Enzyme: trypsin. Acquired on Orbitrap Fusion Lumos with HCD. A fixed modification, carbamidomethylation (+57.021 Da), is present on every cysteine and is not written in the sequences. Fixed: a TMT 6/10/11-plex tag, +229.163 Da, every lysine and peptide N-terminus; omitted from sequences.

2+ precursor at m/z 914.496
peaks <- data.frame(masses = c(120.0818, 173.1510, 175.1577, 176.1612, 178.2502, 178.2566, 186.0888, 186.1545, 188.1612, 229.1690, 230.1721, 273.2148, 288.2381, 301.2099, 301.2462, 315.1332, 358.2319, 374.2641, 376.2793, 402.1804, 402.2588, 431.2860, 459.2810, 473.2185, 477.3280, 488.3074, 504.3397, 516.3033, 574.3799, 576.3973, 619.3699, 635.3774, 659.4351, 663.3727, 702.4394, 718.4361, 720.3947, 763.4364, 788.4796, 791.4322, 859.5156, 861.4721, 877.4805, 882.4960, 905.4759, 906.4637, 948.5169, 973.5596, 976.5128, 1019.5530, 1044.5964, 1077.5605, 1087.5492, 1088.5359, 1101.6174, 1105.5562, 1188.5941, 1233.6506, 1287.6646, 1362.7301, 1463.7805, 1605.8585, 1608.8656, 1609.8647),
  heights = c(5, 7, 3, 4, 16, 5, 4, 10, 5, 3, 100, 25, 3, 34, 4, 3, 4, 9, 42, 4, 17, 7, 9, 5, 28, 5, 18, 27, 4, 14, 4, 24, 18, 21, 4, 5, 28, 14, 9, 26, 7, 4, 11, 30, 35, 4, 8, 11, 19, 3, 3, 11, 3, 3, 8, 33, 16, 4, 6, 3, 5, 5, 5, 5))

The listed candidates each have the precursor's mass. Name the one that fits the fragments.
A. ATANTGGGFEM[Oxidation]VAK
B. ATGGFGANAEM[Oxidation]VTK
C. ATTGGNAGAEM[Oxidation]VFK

Answer: B
Compare the matched b and y ions: 3 for A, 13 for B and 3 for C.

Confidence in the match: firm, 99%
Peak labels: whole tag (230.1721); y1 (376.2793); b8 (905.4759); b1 (301.2099); b10 (1105.5562); precursor-CH4SO++ (882.4960); y2 (477.3280); b6 (720.3947); b4 (516.3033); b7 (791.4322); a1 (273.2148); a5 (635.3774); b5 (663.3727); b9 (976.5128); y4-CH4SO (659.4351); b2 (402.2588); b11-CH4SO (1188.5941); a7 (763.4364); y3 (576.3973); a8 (877.4805); a10 (1077.5605); y7-CH4SO (973.5596); a2 (374.2641); b3 (459.2810); y5-CH4SO (788.4796); a9 (948.5169); y9-CH4SO (1101.6174); y6-CH4SO (859.5156); a3 (431.2860); b12-CH4SO (1287.6646); y13-CH4SO (1463.7805); a4 (488.3074); imm. F (120.0818); int(AN) (186.0888); y12-CH4SO (1362.7301); y7-H2O (1019.5530); y8-CH4SO (1044.5964); b10-NH3 (1088.5359); b10-H2O (1087.5492); int(NAE) (315.1332)